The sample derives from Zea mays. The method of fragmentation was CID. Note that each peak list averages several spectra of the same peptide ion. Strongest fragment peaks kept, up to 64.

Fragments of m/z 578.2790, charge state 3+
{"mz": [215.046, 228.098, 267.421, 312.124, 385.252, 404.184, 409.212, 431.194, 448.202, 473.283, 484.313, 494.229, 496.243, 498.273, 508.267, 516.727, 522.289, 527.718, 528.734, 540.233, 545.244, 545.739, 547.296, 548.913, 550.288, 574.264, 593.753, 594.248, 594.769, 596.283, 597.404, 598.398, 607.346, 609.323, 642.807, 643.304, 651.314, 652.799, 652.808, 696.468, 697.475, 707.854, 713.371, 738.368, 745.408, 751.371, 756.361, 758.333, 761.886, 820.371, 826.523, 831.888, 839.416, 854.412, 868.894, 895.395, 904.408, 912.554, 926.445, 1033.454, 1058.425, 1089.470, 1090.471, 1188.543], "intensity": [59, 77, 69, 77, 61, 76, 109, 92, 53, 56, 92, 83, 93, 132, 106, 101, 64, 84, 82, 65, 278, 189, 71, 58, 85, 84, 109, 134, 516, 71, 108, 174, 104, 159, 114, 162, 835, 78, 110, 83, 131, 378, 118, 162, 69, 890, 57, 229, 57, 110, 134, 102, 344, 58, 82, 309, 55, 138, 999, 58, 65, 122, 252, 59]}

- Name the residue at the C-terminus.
  Arginine, written R.

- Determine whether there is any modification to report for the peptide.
  Yes (carbamidomethylation on C2).

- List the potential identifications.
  {"AC(cam)SILVGHHDFSSFR": "99%"}

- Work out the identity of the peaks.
  y3 (409.21); y7 2+ (448.20); y4 (496.24); y8 2+ (516.73); y9 2+ (545.24); b10 2+ (545.74); y10 2+ (594.77); y11-NH3 2+ (642.81); y5 (643.30); y11 2+ (651.31); y12 2+ (707.85); y13 2+ (751.37); y6 (758.33); y7 (895.40); y9 (1089.47); b10 (1090.47); y10 (1188.54)

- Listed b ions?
  b10.

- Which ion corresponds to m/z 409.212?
  The signal at m/z 409.212 is annotated y3: the last 3 residues (SFR), charge 1+.

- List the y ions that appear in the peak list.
  y3, y4, y5, y6, y7, y8, y9, y10, y11, y12 and y13.